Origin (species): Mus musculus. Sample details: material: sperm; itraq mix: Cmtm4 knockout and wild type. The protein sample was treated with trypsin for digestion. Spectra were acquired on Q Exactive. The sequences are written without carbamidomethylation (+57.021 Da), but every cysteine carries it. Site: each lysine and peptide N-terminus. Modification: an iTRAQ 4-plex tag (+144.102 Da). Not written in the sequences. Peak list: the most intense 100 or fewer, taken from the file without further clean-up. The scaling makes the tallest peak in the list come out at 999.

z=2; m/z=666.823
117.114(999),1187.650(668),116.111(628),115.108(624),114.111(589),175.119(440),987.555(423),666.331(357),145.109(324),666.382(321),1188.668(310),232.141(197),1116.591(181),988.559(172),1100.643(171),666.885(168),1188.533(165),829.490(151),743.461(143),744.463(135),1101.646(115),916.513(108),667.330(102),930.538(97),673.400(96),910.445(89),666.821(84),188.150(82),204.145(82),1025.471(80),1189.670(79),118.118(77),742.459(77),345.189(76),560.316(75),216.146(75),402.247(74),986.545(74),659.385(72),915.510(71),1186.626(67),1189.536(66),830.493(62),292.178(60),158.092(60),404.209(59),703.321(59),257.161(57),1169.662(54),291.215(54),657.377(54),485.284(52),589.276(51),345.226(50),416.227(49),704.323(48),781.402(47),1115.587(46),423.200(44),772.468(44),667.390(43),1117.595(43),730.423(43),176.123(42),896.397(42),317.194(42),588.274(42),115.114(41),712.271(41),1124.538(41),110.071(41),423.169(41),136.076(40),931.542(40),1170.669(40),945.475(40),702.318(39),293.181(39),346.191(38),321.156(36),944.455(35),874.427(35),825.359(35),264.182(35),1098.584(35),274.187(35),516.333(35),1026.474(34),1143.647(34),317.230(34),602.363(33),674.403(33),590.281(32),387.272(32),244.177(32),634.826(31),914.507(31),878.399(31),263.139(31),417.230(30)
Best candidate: YDECLAVYR (firm)
Share of listed intensity explained: 39%; Bond coverage: 7 of 8; From protein: Signal recognition particle subunit SRP72 (Srp72, F8VQC1); Organism: Mus musculus
Assigned peaks: reporter ion at 114.11, reporter ion at 115.11, reporter ion at 115.11, reporter ion at 116.11, reporter ion at 117.11, reporter ion iso1 at 118.12, imm. Y at 136.08, whole tag at 145.11, y1-17 at 158.09, y1 at 175.12, y1 iso1 at 176.12, y2-17 at 321.16, b2 at 423.20, prec^2 at 666.82, b4 at 712.27, y6 at 781.40, b5 at 825.36, b6 at 896.40, y7 at 910.45, y8 at 1025.47, y8 iso1 at 1026.47